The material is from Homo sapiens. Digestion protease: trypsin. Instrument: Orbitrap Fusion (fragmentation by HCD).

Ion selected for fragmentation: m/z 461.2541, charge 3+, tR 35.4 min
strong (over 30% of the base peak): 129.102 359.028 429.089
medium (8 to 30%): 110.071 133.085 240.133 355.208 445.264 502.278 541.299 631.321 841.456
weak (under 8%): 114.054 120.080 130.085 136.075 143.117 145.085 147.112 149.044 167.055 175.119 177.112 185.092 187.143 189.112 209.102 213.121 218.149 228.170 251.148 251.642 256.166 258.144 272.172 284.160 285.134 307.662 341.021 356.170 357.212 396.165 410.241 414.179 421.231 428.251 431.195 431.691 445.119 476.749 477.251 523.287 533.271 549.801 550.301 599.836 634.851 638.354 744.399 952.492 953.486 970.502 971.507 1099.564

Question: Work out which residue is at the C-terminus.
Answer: The residue is lysine (K).

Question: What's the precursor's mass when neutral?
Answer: It comes to 1380.740 Da, via (m/z − 1.00728) × 3.

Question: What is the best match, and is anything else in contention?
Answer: [Acetyl]-AAVKEPLEFHAK
Match probability: 99%
Not ruled out: -

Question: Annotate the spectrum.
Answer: 110.071 = immonium H; 114.054 = b(1); 120.080 = immonium F; 129.102 = y(1)-H2O; 130.085 = y(1)-NH3; 147.112 = y(1); 185.092 = b(2); 218.149 = y(2); 251.642 = y(4)(2+); 256.166 = a(3); 284.160 = b(3); 355.208 = y(3); 356.170 = internal FHA; 357.212 = internal VKE; 396.165 = internal EFH-H2O; 414.179 = internal EFH; 421.231 = y(7)(2+); 428.251 = internal AVKE; 476.749 = y(8)-H2O(2+); 477.251 = y(8)-H2O(2+) 13C; 502.278 = y(4); 523.287 = b(5)-H2O; 541.299 = b(5); 549.801 = y(9)(2+); 550.301 = y(9)(2+) 13C; 631.321 = y(5); 634.851 = y(11)(2+); 638.354 = b(6); 744.399 = y(6); 841.456 = y(7); 952.492 = y(8)-H2O; 953.486 = y(8)-NH3; 970.502 = y(8)

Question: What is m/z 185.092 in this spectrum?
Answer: m/z: 185.092 | Ion: b(2) | Description: the first 2 residues (AA), charge 1+

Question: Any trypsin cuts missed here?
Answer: Missed after K4; count 1.